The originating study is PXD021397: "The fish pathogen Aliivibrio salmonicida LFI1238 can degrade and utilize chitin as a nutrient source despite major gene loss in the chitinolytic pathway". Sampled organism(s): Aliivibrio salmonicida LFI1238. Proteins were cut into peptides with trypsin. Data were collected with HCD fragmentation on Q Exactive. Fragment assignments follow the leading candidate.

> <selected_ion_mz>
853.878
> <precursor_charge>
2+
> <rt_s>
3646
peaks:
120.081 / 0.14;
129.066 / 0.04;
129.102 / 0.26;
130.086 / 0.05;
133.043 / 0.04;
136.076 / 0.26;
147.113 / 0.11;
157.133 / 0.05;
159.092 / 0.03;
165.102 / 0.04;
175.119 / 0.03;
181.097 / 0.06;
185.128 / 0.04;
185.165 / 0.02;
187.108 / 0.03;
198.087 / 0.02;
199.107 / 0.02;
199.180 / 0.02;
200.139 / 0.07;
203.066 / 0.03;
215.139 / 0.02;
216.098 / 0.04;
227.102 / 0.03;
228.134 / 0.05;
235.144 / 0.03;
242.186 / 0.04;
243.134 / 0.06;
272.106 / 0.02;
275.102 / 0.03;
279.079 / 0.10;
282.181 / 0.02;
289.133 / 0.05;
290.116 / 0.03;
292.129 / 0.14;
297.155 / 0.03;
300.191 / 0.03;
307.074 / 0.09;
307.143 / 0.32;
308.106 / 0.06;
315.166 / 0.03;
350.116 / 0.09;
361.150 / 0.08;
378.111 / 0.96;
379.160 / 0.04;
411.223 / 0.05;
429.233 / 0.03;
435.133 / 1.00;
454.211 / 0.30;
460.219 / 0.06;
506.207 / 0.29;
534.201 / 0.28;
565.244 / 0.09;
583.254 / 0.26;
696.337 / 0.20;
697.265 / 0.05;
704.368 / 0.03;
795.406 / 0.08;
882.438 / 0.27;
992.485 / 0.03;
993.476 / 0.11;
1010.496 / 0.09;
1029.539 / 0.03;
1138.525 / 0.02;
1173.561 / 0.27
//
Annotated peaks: [(120.081, "immonium F"), (129.066, "internal-AG"), (129.102, "y1-H2O"), (130.086, "y1-NH3"), (133.043, "immonium C(cam)"), (136.076, "immonium Y"), (147.113, "y1"), (187.108, "internal-SV"), (198.087, "internal-QS-H2O"), (215.139, "internal-IE-CO"), (216.098, "internal-QS"), (228.134, "internal-AGV"), (243.134, "internal-IE"), (279.079, "a2"), (282.181, "internal-SVI-H2O"), (289.133, "y2-H2O"), (290.116, "y2-NH3"), (292.129, "internal-YQ"), (297.155, "internal-QSV-H2O"), (300.191, "internal-SVI"), (307.074, "b2"), (307.143, "y2"), (308.106, "internal-FC(cam)"), (315.166, "internal-QSV"), (350.116, "a3"), (361.150, "internal-YQS-H2O"), (378.111, "b3"), (379.160, "internal-YQS"), (429.233, "internal-SVIE"), (435.133, "b4"), (454.211, "y3"), (506.207, "a5"), (534.201, "b5"), (565.244, "y4-H2O"), (583.254, "y4"), (696.337, "y5"), (697.265, "b6"), (795.406, "y6"), (882.438, "y7"), (992.485, "y8-H2O"), (993.476, "y8-NH3"), (1010.496, "y8"), (1173.561, "y9")]
Match: C(pyrocam)YAGVYQSVIEFC(cam)K - likely
Measured neutral mass: 1705.741 Da